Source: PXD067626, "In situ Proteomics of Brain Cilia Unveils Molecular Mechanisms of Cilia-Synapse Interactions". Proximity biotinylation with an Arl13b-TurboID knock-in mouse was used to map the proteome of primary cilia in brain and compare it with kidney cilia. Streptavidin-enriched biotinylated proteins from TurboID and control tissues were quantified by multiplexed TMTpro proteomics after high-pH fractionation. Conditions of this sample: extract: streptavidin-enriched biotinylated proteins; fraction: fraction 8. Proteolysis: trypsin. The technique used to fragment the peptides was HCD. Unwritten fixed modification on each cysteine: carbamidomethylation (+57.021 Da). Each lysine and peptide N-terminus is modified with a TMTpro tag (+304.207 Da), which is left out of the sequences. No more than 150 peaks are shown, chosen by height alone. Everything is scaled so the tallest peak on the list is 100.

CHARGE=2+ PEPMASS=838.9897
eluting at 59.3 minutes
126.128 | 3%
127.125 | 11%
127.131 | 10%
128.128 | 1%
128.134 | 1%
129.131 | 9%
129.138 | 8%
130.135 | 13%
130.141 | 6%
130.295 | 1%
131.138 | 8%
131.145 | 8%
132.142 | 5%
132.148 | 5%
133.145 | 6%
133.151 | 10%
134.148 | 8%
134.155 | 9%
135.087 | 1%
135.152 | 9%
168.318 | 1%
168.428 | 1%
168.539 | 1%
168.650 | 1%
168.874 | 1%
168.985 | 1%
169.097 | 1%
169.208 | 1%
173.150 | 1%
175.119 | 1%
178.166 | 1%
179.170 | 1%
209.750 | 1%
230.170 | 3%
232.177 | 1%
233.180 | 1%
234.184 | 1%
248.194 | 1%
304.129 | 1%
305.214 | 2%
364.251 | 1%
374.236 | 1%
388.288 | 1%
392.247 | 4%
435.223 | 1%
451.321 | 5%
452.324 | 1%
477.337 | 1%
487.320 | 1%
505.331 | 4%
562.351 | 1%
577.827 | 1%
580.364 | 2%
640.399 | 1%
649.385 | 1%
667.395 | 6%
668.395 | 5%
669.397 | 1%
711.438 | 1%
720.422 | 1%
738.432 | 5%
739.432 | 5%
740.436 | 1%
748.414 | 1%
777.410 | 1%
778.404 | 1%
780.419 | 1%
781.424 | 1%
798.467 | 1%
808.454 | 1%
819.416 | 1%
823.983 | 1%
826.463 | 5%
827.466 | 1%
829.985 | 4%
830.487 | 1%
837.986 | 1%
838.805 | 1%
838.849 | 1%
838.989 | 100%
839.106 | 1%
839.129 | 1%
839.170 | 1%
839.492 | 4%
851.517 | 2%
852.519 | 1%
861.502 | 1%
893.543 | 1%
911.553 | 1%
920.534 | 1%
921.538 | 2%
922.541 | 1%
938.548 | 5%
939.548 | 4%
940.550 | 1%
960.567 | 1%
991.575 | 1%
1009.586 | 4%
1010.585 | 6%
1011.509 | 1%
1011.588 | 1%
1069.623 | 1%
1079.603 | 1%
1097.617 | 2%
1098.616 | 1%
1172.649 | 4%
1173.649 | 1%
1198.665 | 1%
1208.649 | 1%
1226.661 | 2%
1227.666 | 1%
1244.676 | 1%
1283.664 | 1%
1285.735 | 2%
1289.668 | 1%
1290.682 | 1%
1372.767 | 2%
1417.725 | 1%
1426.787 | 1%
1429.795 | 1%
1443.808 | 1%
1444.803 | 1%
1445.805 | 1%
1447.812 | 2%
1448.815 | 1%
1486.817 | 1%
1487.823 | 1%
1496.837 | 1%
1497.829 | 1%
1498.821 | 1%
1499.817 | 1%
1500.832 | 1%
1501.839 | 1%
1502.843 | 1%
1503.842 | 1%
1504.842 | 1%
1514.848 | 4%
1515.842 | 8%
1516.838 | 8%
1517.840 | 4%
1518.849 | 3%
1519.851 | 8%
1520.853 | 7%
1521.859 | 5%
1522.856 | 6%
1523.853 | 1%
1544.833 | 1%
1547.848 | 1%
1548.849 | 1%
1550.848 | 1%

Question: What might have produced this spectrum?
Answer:
  SLYASLASEK, probability 99%

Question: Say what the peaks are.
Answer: precursor^2+ = 838.989; tag reporter = 130.135; tag reporter = 127.125; tag reporter = 127.131; tag reporter = 133.151; tag reporter = 135.152; tag reporter = 129.131; tag reporter = 134.155; tag reporter = 129.138; tag reporter = 131.145; tag reporter = 134.148; tag reporter = 131.138; y3 = 667.395; tag reporter = 130.141; tag reporter = 133.145; b7 = 1010.585; y4 = 738.432; tag reporter = 132.142; y6 = 938.548; b5 = 826.463; tag reporter = 132.148; y1 = 451.321; y7 = 1009.586; b1 = 392.247; precursor-H2O^2+ = 829.985; y6 M+1 = 939.548; y8 = 1172.649; b2 = 505.331; tag reporter = 126.128; y5 = 851.517; b9 = 1226.661; b6-H2O = 921.538; y9 = 1285.735; b8 = 1097.617; y2 = 580.364; cleaved tag = 305.214; b9-H2O = 1208.649; b5-H2O = 808.454; a3 = 640.399; tag reporter = 128.128; a2 = 477.337; tag reporter = 128.134; a1 = 364.251; b2-H2O = 487.320; b5 M+1 = 827.466; b8-H2O = 1079.603; a5 = 798.467; a9 = 1198.665; y8 M+1 = 1173.649; y4-H2O = 720.422; precursor-H2O^2+ M+1 = 830.487; y7-H2O = 991.575; b7 M+1 = 1011.588; y2-H2O = 562.351; y6-H2O = 920.534; y6 M+2 = 940.550; a8 = 1069.623; internal LYAS = 435.223; y1 M+1 = 452.324; b6-H2O M+1 = 922.541; b8 M+1 = 1098.616; y8-H2O^2+ = 577.827; y3-H2O = 649.385; y5 M+1 = 852.519; b9 M+1 = 1227.666